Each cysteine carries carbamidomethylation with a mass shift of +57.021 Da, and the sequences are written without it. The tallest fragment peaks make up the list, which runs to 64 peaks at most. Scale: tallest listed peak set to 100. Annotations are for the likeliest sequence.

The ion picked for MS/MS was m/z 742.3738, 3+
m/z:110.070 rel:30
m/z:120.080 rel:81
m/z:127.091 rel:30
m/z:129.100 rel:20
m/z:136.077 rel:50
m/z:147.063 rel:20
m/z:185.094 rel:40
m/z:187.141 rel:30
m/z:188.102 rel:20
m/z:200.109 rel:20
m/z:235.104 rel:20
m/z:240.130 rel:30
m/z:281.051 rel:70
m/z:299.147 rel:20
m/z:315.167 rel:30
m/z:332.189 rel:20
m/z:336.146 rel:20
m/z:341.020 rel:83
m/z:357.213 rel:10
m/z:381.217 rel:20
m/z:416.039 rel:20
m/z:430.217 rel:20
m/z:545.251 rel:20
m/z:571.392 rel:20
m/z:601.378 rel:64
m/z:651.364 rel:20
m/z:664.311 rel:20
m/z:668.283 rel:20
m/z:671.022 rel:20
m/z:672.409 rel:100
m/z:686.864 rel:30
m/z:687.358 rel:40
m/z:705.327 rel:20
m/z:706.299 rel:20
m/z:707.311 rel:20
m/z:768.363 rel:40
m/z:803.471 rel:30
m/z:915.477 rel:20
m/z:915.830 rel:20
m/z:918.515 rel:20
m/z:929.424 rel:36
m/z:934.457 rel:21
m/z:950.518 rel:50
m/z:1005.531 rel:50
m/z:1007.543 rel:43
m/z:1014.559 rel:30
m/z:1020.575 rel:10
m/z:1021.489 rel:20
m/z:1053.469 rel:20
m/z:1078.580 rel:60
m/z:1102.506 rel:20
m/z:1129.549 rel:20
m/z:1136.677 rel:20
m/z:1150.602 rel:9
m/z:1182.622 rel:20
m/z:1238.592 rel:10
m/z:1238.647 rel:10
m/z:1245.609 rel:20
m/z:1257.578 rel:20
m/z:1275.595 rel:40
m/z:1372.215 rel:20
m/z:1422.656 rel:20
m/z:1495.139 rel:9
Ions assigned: 332.19 [y3 +QGK]; 601.38 [y6 +GLV]; 672.41 [y7 +A]; 950.52 [y9 +FM]; 1007.54 [y10 +G]; 1078.58 [y11 +A]; 929.42 [b10]; 1275.60 [b14]; 1422.66 [b15 +F]; 315.17 [y3-NH3]; 1129.55 [b12-H2O]; 1257.58 [b14-H2O]; 768.36 [b16-H2O++]; 120.08 [immonium F]
Ranked matches:
  VKDTNGAGDAFAAGFMAGLVQGK (highly likely, 90%)
Mods: none; Formula: C97H153N27O31S; Matched intensity: 34%; Order taken from the database: V1-A10, F11-A12, G18-V20, Q21-K23

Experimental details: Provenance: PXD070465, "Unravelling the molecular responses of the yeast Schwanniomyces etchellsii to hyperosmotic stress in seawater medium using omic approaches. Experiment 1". Experimental condition: organism: Schwanniomyces etchellsii; strain: CECT 11406; material: yeast cells. Protease for the digest: trypsin. MS instrument: TripleTOF 6600+.